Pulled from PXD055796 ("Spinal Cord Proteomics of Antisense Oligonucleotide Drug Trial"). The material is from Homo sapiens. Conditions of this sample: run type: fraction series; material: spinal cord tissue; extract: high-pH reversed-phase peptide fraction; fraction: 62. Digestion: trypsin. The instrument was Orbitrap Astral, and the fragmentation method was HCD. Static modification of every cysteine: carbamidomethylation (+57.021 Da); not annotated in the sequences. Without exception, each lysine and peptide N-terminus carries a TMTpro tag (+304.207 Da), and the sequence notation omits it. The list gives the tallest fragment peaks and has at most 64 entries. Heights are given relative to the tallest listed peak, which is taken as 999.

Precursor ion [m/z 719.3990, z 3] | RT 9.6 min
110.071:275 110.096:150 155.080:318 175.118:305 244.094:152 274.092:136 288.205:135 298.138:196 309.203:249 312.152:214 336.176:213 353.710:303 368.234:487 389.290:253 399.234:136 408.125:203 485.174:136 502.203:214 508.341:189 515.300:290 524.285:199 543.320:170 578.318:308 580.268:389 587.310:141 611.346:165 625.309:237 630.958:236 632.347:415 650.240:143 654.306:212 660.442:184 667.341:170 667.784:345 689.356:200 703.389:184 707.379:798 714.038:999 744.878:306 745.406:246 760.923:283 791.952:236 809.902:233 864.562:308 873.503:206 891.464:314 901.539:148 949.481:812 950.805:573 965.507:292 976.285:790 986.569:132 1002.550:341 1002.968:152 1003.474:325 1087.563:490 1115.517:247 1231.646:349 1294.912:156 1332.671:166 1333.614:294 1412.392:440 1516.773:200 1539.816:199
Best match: IQAEISAHELTLEELR [0.90]
Modifications: only the fixed ones | Elemental formula: C88[13C]7H159N23[15N]2O31 | Calculated mass: 2155.1809 Da | Mass error: -2.7 ppm | Bonds covered: 5 of 15 | Neutral mass: 2155.175 Da
Fragment matches:
110.071 → Imm-H
175.118 → y1+
288.205 → y2+
399.234 → y3-H2O+
873.503 → y7+
1002.550 → y8+
1539.816 → y13+